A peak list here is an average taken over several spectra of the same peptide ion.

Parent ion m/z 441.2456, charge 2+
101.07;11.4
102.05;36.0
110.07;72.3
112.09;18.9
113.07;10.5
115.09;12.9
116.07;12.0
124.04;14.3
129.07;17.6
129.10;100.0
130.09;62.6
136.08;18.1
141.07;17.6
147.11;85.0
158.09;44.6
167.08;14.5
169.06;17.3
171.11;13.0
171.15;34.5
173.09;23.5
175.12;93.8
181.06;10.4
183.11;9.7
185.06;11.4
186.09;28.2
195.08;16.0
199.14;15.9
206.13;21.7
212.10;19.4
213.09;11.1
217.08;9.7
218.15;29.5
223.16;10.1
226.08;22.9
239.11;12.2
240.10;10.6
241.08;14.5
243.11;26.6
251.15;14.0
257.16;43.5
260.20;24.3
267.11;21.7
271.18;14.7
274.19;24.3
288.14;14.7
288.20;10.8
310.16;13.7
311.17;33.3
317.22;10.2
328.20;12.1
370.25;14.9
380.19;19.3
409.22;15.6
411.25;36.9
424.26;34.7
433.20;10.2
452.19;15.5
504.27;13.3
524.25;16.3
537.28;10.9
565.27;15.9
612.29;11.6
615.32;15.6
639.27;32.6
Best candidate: GQEHLVAK
Chance of being right: 0.99
Close rivals: none in contention
Modified residues: none
Molecular formula: C38H64N12O12
Monoisotopic mass: 880.4767 Da
Intensity explained: 37%
Bonds covered: 5 of 7
Organism: Escherichia coli
Order not shown by the fragments: G1-Q2, E3-H4
Fragment matches: y1 147.11, y2 218.15, y3 317.22, b2 186.09, b4 452.19, b5 565.27, y1-H2O 129.10, y1-NH3 130.09, b2-NH3 169.06, a2 158.09, a5 537.28, int(EHL) 380.19, imm. Q 101.07, imm. E 102.05, imm. H 110.07

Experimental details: The sample is from Escherichia coli. Which fragmentation method? HCD.